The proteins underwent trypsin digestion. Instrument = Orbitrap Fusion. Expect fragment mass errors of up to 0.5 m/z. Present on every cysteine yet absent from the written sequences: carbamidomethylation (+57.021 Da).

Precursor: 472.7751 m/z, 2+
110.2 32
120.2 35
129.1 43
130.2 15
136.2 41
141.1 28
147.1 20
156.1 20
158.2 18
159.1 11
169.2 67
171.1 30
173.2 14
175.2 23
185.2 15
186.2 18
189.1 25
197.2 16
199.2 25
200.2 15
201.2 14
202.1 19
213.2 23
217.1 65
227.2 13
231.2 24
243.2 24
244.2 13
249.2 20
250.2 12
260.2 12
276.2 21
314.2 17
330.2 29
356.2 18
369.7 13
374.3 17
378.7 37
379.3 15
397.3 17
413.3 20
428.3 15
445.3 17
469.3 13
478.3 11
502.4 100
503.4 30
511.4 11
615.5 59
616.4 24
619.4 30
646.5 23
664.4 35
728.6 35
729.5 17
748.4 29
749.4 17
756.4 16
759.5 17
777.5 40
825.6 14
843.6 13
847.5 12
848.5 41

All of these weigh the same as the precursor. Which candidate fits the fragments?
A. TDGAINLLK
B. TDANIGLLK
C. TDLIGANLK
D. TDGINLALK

C. Matches (b and y ions) = 6 for A, 5 for B, 10 for C and 5 for D.

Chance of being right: 0.99
Fragment ions:
y5 502.4
b2 217.1
y6 615.5
y1-H2O 129.1
y7 728.6
y5 isotope 503.4
b3 330.2
a2 189.1
b2-H2O 199.2
y6 isotope 616.4
y1 147.1
y3 374.3
y4 445.3
y7 isotope 729.5
y8-H2O 825.6
y8 843.6
y2 260.2